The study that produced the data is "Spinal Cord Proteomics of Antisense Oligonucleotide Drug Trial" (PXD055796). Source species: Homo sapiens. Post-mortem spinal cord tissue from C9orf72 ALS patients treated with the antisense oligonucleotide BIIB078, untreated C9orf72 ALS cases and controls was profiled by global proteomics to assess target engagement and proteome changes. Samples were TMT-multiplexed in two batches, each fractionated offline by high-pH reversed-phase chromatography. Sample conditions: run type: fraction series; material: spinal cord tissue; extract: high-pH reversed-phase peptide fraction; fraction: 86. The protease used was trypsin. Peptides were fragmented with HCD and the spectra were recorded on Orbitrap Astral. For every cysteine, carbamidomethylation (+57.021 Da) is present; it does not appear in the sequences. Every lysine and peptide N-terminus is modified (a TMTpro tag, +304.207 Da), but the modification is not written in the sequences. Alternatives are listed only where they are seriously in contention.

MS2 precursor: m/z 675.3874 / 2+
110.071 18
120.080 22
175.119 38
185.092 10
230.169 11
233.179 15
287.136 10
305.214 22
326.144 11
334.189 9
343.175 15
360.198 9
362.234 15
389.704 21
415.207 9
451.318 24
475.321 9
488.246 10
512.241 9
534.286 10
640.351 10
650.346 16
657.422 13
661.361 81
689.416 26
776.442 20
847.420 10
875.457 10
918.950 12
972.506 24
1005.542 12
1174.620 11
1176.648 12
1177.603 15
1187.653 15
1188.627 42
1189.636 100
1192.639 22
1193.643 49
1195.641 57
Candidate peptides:
1) GIVDSITGQR [99%]
Modifications: only the fixed ones
Elemental formula: C51[13C]7H101N15[15N]2O19
Precursor error: -2.4 ppm
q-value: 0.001
Stretches of unproven order: V3-D4, I6-T7, G8-Q9
Interpreted peaks:
mz,ion
175.119,y1
287.136,int. TGQ
305.214,tag ion
343.175,y3-NH3
360.198,y3
362.234,b1
475.321,b2
661.361,y6
689.416,b4
776.442,b5
875.457,y8